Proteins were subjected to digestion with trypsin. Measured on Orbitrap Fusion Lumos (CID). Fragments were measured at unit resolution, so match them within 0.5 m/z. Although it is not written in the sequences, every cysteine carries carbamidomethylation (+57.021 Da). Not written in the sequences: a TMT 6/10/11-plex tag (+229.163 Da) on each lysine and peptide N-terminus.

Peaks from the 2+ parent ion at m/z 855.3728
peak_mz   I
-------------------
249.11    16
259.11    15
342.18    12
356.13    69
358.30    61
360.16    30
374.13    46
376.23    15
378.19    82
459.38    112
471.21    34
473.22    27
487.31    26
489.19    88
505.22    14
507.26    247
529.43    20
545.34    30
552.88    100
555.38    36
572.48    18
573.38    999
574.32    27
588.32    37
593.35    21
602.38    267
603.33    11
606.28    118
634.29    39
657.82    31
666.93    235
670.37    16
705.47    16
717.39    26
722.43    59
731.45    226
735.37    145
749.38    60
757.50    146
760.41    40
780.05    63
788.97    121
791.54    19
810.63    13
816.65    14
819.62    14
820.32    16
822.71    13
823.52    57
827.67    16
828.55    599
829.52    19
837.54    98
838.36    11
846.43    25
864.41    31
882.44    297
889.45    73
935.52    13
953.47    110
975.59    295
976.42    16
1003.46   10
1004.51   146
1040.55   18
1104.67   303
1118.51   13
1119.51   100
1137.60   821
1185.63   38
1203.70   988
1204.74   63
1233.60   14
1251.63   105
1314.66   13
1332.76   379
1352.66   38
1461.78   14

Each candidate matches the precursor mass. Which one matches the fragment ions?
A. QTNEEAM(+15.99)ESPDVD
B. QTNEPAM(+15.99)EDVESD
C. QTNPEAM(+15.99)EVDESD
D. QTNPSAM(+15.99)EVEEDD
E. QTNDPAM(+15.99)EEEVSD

Answer: D
The b and y ion matches total 6 for A, 6 for B, 8 for C, 22 for D and 7 for E.

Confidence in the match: 99%
Peak annotations:
358.30  b1
360.16  y3-H2O
378.19  y3
459.38  b2
489.19  y4-H2O
507.26  y4
545.34  a3
555.38  b3-H2O
573.38  b3
574.32  b3 M+1
588.32  y5-H2O
606.28  y5
717.39  y6-H2O
735.37  y6
757.50  b5
828.55  b6
829.52  b6 M+1
846.43  precursor-H2O(2+)
864.41  y7-H2O
882.44  y7
953.47  y8
975.59  b7
976.42  b7 M+1
1104.67  b8
1119.51  y10-H2O
1137.60  y10
1185.63  b9-H2O
1203.70  b9
1204.74  b9 M+1
1251.63  y11
1332.76  b10
1352.66  y12
1461.78  b11